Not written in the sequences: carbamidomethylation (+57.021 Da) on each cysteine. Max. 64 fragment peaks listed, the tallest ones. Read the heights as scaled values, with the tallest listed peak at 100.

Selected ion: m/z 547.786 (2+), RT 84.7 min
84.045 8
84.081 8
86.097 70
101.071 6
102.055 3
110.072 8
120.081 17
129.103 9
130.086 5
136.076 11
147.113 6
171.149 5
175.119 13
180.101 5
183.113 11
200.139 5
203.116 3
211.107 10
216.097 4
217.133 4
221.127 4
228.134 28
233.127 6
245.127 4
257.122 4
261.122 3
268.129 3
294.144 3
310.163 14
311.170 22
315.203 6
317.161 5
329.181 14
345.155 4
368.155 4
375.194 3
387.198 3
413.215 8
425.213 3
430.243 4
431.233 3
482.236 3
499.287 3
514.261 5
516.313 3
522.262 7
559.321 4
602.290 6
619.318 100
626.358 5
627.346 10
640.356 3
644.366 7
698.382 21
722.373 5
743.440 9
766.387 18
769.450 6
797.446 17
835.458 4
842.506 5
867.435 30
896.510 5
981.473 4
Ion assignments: 175.119 y1+ +R | 375.194 y3+ +AE | 522.262 y4+ +F | 619.318 y5+ +P | 310.163 y5++ | 766.387 y6+ +F | 867.435 y7+ +T | 981.473 y8+ +N | 228.134 b2+ +LN | 329.181 b3+ +T | 602.290 y5-NH3+ | 425.213 y7-H2O++ | 482.236 y8-H2O++ | 211.107 b2-NH3+ | 311.170 b3-H2O+ | 200.139 a2+ | 216.097 int NT | 217.133 int FP-CO | 245.127 int FP | 84.045 E-H2O immonium | 86.097 L/I immonium | 102.055 E immonium | 120.081 F immonium
Matches: {"LNTFPFAER": "99%"}
Modifications: none | Chemical formula: C51H75N13O14 | Calculated mass: 1093.5556 Da | Backbone bonds with an ion: 7 of 8 | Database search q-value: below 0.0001 | Protein: Nucleotidyltransferase-like domain-containing protein (BATR1942_01950, A0ABM5LU24) | Protein positions: 110-118 | Protein's organism: Bacillus atrophaeus | Neutral mass: 1093.557 Da | Stretches of unproven order: A7-E8
Further peaks fit a co-eluting peptide: IREDLAVVVQQQLK [z=3] - 147.113 y1+ | 514.261 b4+ | 516.313 y4+ | 627.346 b5+ | 698.382 b6+ | 743.440 y6+ | 797.446 b7+ | 842.506 y7+

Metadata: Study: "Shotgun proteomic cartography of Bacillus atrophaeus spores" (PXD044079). Taxonomy: Bacillus atrophaeus ATCC 9372. Sample conditions: strain: ATCC 9372; material: spores; extract: SDS-PAGE single band, trypsin digest. The peptides result from digestion with trypsin. The spectra were recorded on Q Exactive HF.